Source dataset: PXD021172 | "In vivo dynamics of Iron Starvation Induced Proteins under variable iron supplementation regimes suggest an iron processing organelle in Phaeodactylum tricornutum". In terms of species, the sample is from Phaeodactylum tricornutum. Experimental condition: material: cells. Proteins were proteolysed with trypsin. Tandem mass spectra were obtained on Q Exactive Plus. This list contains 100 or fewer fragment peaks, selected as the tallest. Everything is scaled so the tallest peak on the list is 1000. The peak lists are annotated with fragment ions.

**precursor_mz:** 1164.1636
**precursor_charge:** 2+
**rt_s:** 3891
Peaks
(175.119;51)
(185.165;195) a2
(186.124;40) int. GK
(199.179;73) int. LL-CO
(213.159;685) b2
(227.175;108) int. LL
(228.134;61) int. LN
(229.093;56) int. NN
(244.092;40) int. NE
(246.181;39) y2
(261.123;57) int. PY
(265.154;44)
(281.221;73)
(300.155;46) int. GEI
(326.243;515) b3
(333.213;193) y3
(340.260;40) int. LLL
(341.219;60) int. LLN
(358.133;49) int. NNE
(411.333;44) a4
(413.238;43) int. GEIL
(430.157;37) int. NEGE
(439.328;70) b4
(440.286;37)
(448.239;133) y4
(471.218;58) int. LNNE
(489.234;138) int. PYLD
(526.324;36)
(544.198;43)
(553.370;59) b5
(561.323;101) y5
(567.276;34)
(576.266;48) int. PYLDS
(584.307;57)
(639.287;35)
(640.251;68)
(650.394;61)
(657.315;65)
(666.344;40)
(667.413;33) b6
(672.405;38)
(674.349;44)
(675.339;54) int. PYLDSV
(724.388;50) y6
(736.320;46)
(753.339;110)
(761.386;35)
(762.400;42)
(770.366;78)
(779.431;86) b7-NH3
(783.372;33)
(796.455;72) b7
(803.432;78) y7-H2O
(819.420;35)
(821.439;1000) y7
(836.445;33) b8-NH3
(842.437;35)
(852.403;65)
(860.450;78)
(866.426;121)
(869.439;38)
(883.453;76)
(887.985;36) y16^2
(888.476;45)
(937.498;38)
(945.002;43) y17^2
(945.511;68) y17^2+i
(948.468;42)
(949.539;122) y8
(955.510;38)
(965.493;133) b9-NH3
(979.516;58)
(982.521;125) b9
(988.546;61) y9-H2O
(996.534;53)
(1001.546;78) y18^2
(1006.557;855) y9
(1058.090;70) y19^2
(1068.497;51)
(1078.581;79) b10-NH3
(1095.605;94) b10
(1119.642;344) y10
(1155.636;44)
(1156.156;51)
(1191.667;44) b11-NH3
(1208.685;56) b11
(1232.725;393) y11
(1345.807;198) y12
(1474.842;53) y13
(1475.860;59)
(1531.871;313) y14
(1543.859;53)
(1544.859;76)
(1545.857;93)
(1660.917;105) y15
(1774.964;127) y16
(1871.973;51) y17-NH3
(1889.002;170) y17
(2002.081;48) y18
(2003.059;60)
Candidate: VLLLNNEGEILIGKPYLDSVK
Match confidence: confident
Lower-ranked matches: none in contention
Theoretical neutral mass: 2326.3148 Da | Precursor mass error: -0.9 ppm | Matched intensity: 78% | Backbone bonds with an ion: 18 of 20 | Protein: Large ribosomal subunit protein bL21c (rpl21, A0T0G3) | Location: 39-59 | Order not shown by the fragments: V1-L2, V20-K21